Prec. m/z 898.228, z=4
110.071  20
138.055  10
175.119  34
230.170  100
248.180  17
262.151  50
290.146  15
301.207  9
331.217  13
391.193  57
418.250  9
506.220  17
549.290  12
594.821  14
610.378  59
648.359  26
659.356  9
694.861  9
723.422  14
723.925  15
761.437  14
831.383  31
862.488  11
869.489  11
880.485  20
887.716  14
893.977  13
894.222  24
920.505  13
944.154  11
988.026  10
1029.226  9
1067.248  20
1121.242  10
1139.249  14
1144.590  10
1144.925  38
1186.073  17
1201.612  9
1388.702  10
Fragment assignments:
y1 175.12
tag ion 230.17
y2 262.15
b1 331.22
y3 391.19
b2 418.25
y4 506.22
b3 549.29
y8(2+) 594.82
b7(2+) 610.38
b4 648.36
y9(2+) 659.36
y10(2+) 694.86
b9(2+) 723.42
b9(2+)+i 723.93
b5 761.44
y7 831.38
b6 862.49
b12(2+) 880.49
p-17(4+) 893.98
p-17(4+)+i 894.22
b19(3+) 920.51
b14(2+) 988.03
b23(3+) 1067.25
b25(3+) 1139.25
y19(2+) 1186.07
b18(2+) 1201.61
y10 1388.70
Leading candidate: [TMT6plex]-TSMVITK[TMT6plex]PEGQEQSQVAEK[TMT6plex]PVEDESR [99%]
Modifications: a TMT 6/10/11-plex tag on the N-terminus, a TMT 6/10/11-plex tag on K7 and a TMT 6/10/11-plex tag on K19; Chemical formula: C144[13C]12H260N37[15N]3O53S; Calculated mass: 3588.8914 Da; Bond coverage: 18 of 25; From protein: Inter-alpha-trypsin inhibitor heavy chain H4 (ITIH4, Q3T052); Organism: Bos taurus; Peptide ends: one end was not made by the enzyme; Stretches of unproven order: P8-E9, G10-E12, Q13-S14, Q15-V16, P20-E22

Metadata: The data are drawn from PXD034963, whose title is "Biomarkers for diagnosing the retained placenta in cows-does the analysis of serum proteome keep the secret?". Taxonomy: Bos taurus. Recorded for this sample: material: serum; time: 12-24 h after calving; mixed groups: retained placenta and physiologic puerperium samples plus pooled internal standard. Digestion protease: trypsin. Instrument = Q Exactive.